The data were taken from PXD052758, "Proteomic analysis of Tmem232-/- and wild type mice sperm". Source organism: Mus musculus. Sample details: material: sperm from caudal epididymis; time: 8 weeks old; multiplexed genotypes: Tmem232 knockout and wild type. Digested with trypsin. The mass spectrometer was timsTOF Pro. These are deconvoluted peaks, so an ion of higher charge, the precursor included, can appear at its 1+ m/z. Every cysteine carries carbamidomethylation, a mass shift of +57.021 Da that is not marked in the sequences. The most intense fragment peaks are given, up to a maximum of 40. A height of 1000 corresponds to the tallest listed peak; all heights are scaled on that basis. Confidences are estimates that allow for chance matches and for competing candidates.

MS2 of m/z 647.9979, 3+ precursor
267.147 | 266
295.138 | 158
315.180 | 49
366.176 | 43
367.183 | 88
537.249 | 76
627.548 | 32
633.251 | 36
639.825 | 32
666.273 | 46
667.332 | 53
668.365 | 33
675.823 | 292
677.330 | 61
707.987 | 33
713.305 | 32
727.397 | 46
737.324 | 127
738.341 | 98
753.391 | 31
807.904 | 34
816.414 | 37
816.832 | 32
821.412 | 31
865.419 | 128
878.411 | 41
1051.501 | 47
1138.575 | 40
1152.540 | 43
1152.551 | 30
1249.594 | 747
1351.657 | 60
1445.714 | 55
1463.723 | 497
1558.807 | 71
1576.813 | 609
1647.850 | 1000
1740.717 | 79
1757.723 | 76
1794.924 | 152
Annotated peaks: 537.249 (y4), 737.324 (y6), 865.419 (y7), 1051.501 (y8), 1152.551 (y9), 1249.594 (y10), 675.823 (y11 2+), 1463.723 (y12), 1576.813 (y13), 1647.850 (y14), 1794.924 (y15), 295.138 (b2), 366.176 (b3), 1445.714 (y12-H2O), 1558.807 (y13-H2O), 267.147 (a2), 315.180 (internal WK)
Assignment: FFALLTPTWKAETTCR
Estimated confidence: confident
Also possible: nothing close
Modified residues: only the fixed ones
Mass error: -5.1 ppm
Explained intensity: 80%
From protein: Acrosin-binding protein (Acrbp, Q3V140)
Location: 45-60
Protein's organism: Mus musculus
Measured neutral mass: 1940.972 Da
Stretches of unproven order: A11-E12, T13-R16